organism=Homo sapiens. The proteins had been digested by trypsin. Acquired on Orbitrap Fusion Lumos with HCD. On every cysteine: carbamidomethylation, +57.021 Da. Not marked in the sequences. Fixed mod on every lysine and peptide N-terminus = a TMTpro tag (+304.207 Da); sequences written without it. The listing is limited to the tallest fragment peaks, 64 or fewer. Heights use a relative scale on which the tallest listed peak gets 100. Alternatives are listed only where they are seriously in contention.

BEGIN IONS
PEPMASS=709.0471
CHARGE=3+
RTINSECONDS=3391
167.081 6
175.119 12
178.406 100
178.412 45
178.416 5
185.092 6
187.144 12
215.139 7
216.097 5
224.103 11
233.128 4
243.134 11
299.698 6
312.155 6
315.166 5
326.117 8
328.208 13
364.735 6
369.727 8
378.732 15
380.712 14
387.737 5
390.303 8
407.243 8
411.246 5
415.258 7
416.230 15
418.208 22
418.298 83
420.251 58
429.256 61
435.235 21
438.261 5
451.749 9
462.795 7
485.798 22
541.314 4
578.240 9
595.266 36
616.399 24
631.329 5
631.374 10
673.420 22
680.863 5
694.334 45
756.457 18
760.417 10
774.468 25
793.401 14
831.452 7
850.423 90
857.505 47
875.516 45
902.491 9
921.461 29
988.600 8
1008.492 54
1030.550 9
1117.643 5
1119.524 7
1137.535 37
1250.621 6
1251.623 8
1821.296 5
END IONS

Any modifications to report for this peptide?
No modifications to list.

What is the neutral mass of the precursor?
2124.119 Da; that is (m/z − 1.00728) times 3.

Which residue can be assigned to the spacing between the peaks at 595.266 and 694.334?
For a gap of 99.068, the match is valine (V), with residue mass 99.068.

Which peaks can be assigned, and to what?
y7 = 850.423, b1 = 418.298, y9 = 1008.492, b6-H2O = 857.505, y5 = 694.334, b6 = 875.516, y10 = 1137.535, y4 = 595.266, y8 = 921.461, b5 = 774.468, b3 = 616.399, b4 = 673.420, y3-NH3 = 418.208, y3 = 435.235, b5-H2O = 756.457, y6 = 793.401, y1 = 175.119, int. TL-CO = 187.144, int. LE = 243.134, y4-NH3 = 578.240, b7 = 988.600, y11 iso1 = 1251.623, a1 = 390.303, y10-H2O = 1119.524, int. TL = 215.139, y11 = 1250.621, b8 = 1117.643, int. SAG = 216.097, int. SAGV = 315.166

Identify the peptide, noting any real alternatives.
LPTGTTLESAGVVCPYR (very strong)

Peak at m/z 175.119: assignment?
That's y1 at m/z 175.119, in other words the last residue (R), charge 1+.

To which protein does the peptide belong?
DNA polymerase subunit gamma-1 (POLG, P54098), residues 634 to 650.

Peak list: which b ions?
b1, b3, b4, b5, b6, b7 and b8.